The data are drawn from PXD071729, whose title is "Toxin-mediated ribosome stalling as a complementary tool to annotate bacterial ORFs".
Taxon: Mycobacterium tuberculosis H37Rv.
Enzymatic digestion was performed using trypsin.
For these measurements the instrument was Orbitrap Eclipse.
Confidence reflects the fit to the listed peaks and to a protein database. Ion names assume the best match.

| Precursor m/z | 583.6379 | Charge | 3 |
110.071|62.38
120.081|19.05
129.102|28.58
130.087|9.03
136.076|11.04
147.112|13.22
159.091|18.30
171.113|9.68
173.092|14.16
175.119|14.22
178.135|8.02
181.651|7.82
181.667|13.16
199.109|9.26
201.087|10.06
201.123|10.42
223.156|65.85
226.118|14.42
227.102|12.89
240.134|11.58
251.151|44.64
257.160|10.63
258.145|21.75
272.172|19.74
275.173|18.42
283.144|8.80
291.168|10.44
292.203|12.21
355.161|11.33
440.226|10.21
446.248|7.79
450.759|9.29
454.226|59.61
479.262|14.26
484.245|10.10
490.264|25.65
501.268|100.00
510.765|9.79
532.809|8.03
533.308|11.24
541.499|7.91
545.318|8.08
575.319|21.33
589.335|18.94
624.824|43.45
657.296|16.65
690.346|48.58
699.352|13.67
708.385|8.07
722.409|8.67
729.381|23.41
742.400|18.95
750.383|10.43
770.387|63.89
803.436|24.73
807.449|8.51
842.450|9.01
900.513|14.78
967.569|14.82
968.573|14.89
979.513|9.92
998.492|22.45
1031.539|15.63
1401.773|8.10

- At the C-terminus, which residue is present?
  That is lysine (K).

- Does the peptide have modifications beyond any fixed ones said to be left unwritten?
  None.

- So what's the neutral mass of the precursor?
  The expression (m/z − 1.00728) × 3 evaluates to 1747.892 Da.

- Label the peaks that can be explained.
  147.112 y1 +K, 275.173 y2 +Q, 501.268 y4 +PE, 729.381 y6 +LD, 842.450 y7 +I, 979.513 y8 +H, 490.264 y8(2+), 251.151 b2 +HI, 699.352 b6, 770.387 b7 +A, 454.226 b8(2+) +H, 510.765 b9(2+) +I, 624.824 b11(2+) +LD, 129.102 y1-18, 130.087 y1-17, 257.160 y2-18, 258.145 y2-17, 484.245 y4-17, 223.156 a2, 171.113 int. IG, 199.109 int. PE-28, 227.102 int. PE, 355.161 int. PEQ, 479.262 int. HILD, 110.071 immonium H, 136.076 immonium Y

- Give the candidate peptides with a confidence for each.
  HIGVEYAHILDPEQK 99%

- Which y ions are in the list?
  y1, y2, y4, y6, y7 and y8.

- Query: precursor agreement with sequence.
  Calculated m/z 583.6371 implies an error of +1.4 ppm.

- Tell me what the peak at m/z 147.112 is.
  m/z 147.112 is labelled y1, which refers to the last residue (K), charge 1+.

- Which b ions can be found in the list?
  b2, b6, b7, b8, b9 and b11.